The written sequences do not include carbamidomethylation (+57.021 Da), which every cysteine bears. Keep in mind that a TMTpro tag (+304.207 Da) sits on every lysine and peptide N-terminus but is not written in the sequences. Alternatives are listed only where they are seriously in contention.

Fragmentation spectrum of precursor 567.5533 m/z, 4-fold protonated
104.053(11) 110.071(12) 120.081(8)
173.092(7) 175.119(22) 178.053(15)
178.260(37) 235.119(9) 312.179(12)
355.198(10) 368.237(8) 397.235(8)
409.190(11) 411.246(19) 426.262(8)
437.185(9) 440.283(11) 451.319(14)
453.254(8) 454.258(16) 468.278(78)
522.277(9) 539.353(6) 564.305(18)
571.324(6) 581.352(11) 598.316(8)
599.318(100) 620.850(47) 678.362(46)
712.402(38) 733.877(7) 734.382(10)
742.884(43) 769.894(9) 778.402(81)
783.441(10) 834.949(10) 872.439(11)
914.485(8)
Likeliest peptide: YMIAEDLGRGEFGIVHR
How sure: 0.99
Mods: only the fixed ones
Molecular formula: C95[13C]7H160N26[15N]2O28S
Calculated mass: 2266.1853 Da
Precursor mass error: -0.5 ppm
Intensity explained: 77%
Backbone bonds with an ion: 13 of 16
Species: Mus musculus
Observed mass: 2266.184 Da
Labelled peaks:
175.119 y1
312.179 y2
411.246 y3
581.352 y5
914.485 y8
564.305 y10 2+
620.850 y11 2+
678.362 y12 2+
742.884 y13 2+
778.402 y14 2+
834.949 y15 2+
468.278 b1
599.318 b2
712.402 b3
783.441 b4
872.439 b13 2+
733.877 y13-H2O 2+
769.894 y14-NH3 2+
440.283 a1
571.324 a2
104.053 Imm-M
110.071 Imm-H
120.081 Imm-F
734.382 y13-H2O 2+ isotope

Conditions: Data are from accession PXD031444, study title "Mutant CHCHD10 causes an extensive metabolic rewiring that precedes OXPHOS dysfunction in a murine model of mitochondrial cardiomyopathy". Sample: Mus musculus. Recorded for this sample: material: heart. The proteins were cleaved with trypsin. MS instrument: Orbitrap Fusion Lumos | fragmentation: HCD.